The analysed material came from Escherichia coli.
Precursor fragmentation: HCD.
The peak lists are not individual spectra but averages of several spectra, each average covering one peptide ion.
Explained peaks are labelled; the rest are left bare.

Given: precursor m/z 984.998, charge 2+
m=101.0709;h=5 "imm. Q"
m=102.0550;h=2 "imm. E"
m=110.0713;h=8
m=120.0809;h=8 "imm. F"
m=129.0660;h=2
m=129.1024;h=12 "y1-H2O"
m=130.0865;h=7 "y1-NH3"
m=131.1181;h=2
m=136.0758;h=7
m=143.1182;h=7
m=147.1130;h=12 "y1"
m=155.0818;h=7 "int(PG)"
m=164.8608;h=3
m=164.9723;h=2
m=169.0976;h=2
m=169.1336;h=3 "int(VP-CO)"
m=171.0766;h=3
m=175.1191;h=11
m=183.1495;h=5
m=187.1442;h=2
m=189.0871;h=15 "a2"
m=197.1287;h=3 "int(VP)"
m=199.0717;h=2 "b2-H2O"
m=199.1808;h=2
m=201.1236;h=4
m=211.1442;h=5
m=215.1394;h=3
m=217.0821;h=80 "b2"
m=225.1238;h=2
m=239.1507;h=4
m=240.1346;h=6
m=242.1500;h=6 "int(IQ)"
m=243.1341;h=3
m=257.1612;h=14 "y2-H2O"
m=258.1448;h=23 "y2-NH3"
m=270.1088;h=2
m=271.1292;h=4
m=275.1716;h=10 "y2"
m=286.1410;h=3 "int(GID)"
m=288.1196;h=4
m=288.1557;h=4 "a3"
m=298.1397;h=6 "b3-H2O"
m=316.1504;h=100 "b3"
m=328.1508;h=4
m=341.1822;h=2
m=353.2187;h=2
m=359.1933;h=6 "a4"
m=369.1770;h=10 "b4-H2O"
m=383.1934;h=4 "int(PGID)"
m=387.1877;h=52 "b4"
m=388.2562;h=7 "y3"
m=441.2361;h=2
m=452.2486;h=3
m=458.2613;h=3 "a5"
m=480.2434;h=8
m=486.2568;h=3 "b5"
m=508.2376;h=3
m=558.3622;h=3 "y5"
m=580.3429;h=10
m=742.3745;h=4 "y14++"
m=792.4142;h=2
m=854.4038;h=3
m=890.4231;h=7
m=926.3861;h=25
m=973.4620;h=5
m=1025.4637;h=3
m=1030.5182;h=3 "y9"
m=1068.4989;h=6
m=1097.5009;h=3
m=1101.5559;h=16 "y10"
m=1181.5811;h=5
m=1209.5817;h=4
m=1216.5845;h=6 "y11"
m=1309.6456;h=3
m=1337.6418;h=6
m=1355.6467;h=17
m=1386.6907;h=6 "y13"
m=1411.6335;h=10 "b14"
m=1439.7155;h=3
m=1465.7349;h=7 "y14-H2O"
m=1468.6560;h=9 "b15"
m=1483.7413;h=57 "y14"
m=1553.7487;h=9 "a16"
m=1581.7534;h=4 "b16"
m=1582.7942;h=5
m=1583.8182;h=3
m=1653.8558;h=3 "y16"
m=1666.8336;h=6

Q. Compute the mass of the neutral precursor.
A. That works out to 1967.981 Da: (m/z − 1.00728) × 2.

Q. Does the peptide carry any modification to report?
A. Yes, the peptide has a sodium ion in place of a proton on D14.

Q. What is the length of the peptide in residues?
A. 19 residues in total.

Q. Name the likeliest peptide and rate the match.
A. SEVAVPGIDASTFDGIIQK with a sodium ion in place of a proton (+21.982 Da) (unlocalised) (0.99)

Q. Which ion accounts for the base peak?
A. The signal at m/z 316.1504 is annotated b3: the first 3 residues (SEV), charge 1+.

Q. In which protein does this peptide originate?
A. Peroxiredoxin OsmC (osmC, P0C0L2), residues 102 to 120.

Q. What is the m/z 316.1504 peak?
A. The signal at m/z 316.1504 corresponds to b3, namely the first 3 residues (SEV), charge 1+.

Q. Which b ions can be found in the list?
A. b2, b3, b4, b5, b14, b15 and b16.